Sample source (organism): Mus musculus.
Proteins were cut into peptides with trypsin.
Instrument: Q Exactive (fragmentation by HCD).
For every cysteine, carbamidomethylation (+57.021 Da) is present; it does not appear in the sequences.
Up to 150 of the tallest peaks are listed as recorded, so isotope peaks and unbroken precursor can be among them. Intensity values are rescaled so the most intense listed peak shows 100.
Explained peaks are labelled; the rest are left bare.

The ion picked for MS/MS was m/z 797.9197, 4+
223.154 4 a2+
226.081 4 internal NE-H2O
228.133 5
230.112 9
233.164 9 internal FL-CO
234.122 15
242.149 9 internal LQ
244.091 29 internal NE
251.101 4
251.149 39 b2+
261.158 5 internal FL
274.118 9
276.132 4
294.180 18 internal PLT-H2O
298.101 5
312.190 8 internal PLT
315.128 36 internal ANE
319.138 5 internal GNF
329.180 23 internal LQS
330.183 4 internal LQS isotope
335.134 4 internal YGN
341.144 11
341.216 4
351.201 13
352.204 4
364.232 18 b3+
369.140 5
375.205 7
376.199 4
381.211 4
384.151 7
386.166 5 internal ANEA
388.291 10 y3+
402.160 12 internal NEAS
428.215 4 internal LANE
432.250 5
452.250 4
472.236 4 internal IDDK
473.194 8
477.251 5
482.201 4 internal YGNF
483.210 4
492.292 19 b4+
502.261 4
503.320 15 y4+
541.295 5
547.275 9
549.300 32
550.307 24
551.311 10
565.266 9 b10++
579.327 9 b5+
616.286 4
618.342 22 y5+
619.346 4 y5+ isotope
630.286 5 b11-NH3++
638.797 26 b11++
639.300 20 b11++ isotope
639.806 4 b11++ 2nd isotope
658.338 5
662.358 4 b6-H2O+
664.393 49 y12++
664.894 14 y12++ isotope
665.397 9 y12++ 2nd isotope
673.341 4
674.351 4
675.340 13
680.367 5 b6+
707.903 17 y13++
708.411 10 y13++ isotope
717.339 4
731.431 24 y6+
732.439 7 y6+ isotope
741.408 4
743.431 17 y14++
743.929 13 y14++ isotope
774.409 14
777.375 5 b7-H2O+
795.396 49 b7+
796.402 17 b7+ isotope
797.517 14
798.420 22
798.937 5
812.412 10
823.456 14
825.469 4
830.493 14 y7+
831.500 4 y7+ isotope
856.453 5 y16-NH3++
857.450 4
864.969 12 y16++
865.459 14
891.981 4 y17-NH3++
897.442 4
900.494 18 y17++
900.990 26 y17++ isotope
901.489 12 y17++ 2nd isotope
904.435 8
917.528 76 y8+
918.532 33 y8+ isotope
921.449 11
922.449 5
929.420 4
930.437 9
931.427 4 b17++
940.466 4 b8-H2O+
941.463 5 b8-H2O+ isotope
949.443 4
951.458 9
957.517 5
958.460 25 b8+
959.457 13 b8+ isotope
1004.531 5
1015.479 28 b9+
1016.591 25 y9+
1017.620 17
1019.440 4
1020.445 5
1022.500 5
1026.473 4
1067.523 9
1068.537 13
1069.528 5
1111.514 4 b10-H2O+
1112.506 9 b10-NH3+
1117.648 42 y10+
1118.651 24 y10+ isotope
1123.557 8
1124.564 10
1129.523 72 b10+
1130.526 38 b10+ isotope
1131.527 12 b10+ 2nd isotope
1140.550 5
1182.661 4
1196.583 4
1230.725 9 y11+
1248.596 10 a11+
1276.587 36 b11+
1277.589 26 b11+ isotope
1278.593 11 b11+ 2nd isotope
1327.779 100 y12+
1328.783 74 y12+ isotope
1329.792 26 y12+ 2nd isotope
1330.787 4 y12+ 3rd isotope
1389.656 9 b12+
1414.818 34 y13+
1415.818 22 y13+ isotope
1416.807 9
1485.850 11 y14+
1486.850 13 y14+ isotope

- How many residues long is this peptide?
  Length: 29 residues.

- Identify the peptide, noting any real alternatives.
  #1 LHLQSTDYGNFLANEASPLTVSVIDDKLK - 0.99

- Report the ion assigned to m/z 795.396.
  The signal at m/z 795.396 is annotated b7+: the first 7 residues (LHLQSTD), charge 1+.

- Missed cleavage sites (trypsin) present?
  1 missed: after K27.

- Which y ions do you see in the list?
  y3, y4, y5, y6, y7, y8, y9, y10, y11, y12, y13, y14, y16 and y17.